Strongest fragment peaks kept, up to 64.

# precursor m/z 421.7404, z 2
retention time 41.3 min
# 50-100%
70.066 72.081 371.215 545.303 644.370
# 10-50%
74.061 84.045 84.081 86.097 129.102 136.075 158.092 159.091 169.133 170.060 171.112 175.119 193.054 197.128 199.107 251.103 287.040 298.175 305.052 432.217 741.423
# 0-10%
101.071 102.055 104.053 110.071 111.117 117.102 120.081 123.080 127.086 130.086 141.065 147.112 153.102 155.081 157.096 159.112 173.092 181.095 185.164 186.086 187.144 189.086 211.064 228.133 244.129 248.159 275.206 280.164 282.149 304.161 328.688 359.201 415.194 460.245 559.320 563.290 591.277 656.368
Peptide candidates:
#1 TPVLQER | confident, 99%
Formula: C36H63N11O12
Calculated mass: 841.4658 Da
Share of listed intensity explained: 66%
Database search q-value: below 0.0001
Precursor neutral mass: 841.466 Da
Fragment matches: imm. P = 70.066, imm. V = 72.081, a1 = 74.061, imm. E-H2O = 84.045, imm. L/I = 86.097, imm. Q = 101.071, imm. E = 102.055, y1-NH3 = 158.092, internal PV-CO = 169.133, a2 = 171.112, y1 = 175.119, b2-H2O = 181.095, internal PV = 197.128, b2 = 199.107, b3-H2O = 280.164, b3 = 298.175, y2 = 304.161, y6^2 = 371.215, y3-NH3 = 415.194, y3 = 432.217, y4 = 545.303, y5 = 644.370, y6 = 741.423

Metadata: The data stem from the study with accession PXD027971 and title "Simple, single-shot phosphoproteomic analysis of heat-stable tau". The study covers Macaca mulatta and Rattus norvegicus. Proteolytic enzyme: trypsin. Mass spectrometer: Q Exactive.